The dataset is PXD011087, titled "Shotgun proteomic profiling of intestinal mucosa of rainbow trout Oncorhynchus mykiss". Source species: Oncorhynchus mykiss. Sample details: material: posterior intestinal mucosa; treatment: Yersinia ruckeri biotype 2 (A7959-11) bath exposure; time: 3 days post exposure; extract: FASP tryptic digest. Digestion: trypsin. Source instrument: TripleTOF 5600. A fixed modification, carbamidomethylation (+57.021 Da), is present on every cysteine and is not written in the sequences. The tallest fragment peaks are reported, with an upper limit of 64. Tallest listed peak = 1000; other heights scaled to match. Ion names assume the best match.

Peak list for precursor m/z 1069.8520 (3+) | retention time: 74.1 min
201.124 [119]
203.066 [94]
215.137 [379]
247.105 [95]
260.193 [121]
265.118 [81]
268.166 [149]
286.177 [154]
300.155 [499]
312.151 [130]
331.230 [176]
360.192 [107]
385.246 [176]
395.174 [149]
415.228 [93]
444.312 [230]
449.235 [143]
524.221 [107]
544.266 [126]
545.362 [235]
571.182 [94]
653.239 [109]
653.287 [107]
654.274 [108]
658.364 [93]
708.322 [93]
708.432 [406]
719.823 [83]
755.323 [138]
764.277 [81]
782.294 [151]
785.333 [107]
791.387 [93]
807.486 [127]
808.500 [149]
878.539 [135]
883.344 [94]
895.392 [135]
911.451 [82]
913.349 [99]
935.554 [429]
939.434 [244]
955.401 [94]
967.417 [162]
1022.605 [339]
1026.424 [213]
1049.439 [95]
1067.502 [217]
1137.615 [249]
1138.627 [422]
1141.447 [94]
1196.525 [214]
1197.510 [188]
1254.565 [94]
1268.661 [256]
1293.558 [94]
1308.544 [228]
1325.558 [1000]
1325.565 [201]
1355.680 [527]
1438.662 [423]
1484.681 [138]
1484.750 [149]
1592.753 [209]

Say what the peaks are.
203.066 is int(DS) | 215.137 is int(TI) | 260.193 is y2 | 265.118 is int(YT) | 268.166 is int(LAT-H2O) | 286.177 is int(LAT) | 300.155 is b3 | 331.230 is y3 | 444.312 is y4 | 545.362 is y5 | 654.274 is b11-H2O++ | 708.432 is y6 | 719.823 is b12++ | 807.486 is y7 | 878.539 is y8 | 935.554 is y9 | 939.434 is b8 | 1022.605 is y10 | 1067.502 is b9 | 1137.615 is y11 | 1196.525 is b10 | 1268.661 is y12 | 1308.544 is b11-NH3 | 1325.565 is b11 | 1355.680 is y13 | 1438.662 is b12 | 1484.750 is y14 | 1592.753 is b14-H2O

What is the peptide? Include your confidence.
- LADLMEEHQEELATIESMDSGAVYTLALK, probability 0.99